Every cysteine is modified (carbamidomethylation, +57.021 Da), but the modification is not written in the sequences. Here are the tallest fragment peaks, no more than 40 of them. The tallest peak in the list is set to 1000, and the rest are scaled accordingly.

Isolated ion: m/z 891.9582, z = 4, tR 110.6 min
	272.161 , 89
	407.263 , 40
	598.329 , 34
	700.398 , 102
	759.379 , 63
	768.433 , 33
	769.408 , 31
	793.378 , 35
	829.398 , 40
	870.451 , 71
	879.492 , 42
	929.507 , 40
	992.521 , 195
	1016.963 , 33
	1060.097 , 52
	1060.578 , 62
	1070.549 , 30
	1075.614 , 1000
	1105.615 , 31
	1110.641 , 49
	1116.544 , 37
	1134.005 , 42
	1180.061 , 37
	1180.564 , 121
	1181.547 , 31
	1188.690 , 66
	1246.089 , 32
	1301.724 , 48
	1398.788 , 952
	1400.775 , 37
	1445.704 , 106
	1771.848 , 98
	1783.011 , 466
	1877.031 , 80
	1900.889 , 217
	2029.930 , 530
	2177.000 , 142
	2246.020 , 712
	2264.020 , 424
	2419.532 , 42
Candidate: VMVTSHLGRPTEGEYNEEFSLLPVVNYLKDK
Estimated confidence: fairly confident
Mass error: +1.9 ppm; Matched intensity: 56%; Observed mass: 3563.804 Da; Order not shown by the fragments: V1-Y15, P23-V24, V25-K31
Peak labels: 1075.61 (y9), 2246.02 (b20-H2O), 2029.93 (b18), 2264.02 (b20), 1900.89 (b17), 2177.00 (b19), 1180.56 (b21-NH3++), 1771.85 (b16), 1188.69 (y10), 1060.58 (b10-H2O), 879.49 (y7), 829.40 (b15++), 1180.06 (b21-H2O++), 768.43 (y13++)
Likely co-fragmented peptide: GITLPPVIPAGPNNPLGR (2+), giving 272.16 (b3), 992.52 (y10), 1105.62 (y11), 1301.72 (y13), 1398.79 (y14)

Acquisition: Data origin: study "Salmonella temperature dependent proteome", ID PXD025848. The sample was obtained from Salmonella enterica subsp. enterica serovar Typhimurium str. 14028S. Digestion of the proteins employed trypsin. These spectra were measured on Q Exactive.